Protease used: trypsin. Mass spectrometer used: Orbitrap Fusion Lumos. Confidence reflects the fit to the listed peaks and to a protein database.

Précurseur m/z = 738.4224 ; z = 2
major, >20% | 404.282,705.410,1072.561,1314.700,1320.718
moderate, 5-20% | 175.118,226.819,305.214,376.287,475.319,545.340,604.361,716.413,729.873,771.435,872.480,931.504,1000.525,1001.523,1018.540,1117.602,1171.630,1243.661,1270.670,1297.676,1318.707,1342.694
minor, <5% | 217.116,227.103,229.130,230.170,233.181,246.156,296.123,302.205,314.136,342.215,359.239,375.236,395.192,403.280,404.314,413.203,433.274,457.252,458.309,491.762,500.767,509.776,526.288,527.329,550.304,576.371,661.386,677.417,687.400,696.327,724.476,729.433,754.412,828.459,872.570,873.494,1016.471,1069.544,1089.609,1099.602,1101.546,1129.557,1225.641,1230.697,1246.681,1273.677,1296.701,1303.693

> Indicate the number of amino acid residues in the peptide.
The peptide is 11 residues long.

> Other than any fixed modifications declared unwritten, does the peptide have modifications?
Yes; a TMTpro tag on the N-terminus.

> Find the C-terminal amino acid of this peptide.
Arginine, R.

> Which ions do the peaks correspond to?
175.12,y1
229.13,y2-17
246.16,y2
296.12,PES-18 internal
305.21,cleaved tag
314.14,PES internal
342.22,y3-17
359.24,y3
376.29,a1
404.28,b1
413.20,PESV internal
458.31,y4
475.32,b2
526.29,PESVI internal
527.33,y5-18
545.34,y5
576.37,a3
604.36,b3
677.42,a4
687.40,b4-18
705.41,b4
754.41,y7-17
771.44,y7
872.48,y8
931.50,b6
1000.53,b7-18
1001.52,y9
1018.54,b7
1072.56,y10
1089.61,a8
1099.60,b8-18
1117.60,b8
1230.70,b9

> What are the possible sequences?
1) (tmtpro)-VAETPESVIAR	very high

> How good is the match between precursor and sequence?
The m/z should be 738.4231 in theory, so the error is -0.9 ppm.